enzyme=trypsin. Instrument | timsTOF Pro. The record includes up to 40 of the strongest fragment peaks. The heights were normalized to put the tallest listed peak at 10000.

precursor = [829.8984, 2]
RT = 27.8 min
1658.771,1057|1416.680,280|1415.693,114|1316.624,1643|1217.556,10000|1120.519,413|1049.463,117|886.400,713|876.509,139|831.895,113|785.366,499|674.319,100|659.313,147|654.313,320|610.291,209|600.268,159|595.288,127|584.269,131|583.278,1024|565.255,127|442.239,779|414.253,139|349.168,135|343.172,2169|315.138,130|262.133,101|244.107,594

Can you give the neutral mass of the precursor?
1657.782 Da, found by subtracting 1.00728 from the m/z and multiplying the difference by 2.

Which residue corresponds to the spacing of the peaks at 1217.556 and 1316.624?
Gap 99.068: valine (V), residue mass 99.068.

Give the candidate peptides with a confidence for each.
GWVVPAYTMAPHSDK
Conf.: confident

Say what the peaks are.
244.11 b2+
262.13 y2+
343.17 b3+
349.17 y3+
442.24 b4+
583.28 y5+
600.27 y11-H2O++
654.31 y6+
785.37 y7+
886.40 y8+
1049.46 y9+
1120.52 y10+
1217.56 y11+
1316.62 y12+
1415.69 y13+